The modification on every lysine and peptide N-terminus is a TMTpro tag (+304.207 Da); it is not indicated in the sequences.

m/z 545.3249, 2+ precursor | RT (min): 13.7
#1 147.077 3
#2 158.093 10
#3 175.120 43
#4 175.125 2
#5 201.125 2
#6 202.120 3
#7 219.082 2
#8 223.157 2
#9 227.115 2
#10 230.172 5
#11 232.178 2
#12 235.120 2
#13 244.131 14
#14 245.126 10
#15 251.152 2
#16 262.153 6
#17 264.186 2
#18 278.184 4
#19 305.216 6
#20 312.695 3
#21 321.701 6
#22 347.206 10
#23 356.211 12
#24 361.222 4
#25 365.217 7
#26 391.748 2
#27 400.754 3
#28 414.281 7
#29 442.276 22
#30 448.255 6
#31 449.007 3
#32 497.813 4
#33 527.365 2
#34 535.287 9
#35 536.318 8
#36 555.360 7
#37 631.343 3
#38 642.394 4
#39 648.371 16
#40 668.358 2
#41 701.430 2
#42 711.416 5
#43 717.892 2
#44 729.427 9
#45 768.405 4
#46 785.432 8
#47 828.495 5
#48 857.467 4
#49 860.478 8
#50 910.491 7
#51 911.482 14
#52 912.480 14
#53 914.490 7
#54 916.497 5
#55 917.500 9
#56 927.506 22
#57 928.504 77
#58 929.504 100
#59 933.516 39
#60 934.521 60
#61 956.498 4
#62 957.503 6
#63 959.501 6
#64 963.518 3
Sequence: HLSSVSR
Certainty: 99%
Mods: only the fixed ones | Chemical formula: C40[13C]7H81N13[15N]2O14 | Monoisotopic mass: 1088.6263 Da | Precursor error: +8.2 ppm | Bond coverage: 6 of 6 | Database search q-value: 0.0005 | From protein: Cytochrome b-c1 complex subunit 1, mitochondrial (Uqcrc1, Q9CZ13) | Protein positions: 249-255 | Precursor neutral mass: 1088.635 Da
Ion assignments: y1 (175.12), y2 (262.15), y3 (361.22), y4 (448.26), y5 (535.29), y6 (648.37), b1 (442.28), b2 (555.36), b3 (642.39), b4 (729.43), b4++ (365.22), b5 (828.50), y1-NH3 (158.09), y2-NH3 (245.13), y6-NH3 (631.34), b4-H2O (711.42), b4-H2O++ (356.21), a1 (414.28), a2 (527.37), a4 (701.43), precursor-H2O++ (536.32), cleaved tag (305.22)

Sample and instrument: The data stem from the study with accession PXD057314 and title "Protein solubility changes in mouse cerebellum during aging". The origin of the sample is Mus musculus. The study examines how protein solubility in mouse cerebellum changes with age, profiling soluble and insoluble (insolubilome) tissue fractions. Samples were pooled in one 18-plex TMT set, and each run is one basic pH reverse phase fraction of that pooled mix. Protease used: trypsin. MS2 spectra: HCD, acquired on Orbitrap Exploris 480.